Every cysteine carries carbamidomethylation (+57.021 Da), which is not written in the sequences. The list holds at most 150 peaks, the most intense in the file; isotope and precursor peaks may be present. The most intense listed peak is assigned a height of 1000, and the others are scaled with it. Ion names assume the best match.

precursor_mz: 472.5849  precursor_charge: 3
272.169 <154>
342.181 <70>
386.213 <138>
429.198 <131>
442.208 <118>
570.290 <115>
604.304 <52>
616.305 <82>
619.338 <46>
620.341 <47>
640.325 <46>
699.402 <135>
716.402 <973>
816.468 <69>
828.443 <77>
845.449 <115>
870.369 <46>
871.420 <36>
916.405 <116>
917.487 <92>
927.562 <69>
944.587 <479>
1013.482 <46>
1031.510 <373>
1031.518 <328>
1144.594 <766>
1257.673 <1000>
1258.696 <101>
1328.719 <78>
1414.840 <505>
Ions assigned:
619.338 → y5
716.402 → y6
845.449 → y7
1031.510 → y9
1144.594 → y10
1257.673 → y11
1328.719 → y12
620.341 → y11-H2O++
570.290 → internal-PSQEK
Leading candidate: SALLDAEPSQEKK
Posterior probability: 99%
Not ruled out: none
Formula: C60H102N16O23
Calculated monoisotopic mass: 1414.7304 Da
Precursor mass error: +1.8 ppm
Bond coverage: 7 of 12
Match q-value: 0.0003
Neutral mass: 1414.733 Da

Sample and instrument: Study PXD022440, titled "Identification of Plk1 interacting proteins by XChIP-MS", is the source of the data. This one is from Xenopus laevis. Conditions of this sample: material: chromatin immunoprecipitate from sperm nuclei replicated in egg extract; extract: formaldehyde cross-linked chromatin immunoprecipitation, in-gel tryptic digest. The digest was prepared with trypsin. Data were collected on TripleTOF 4600.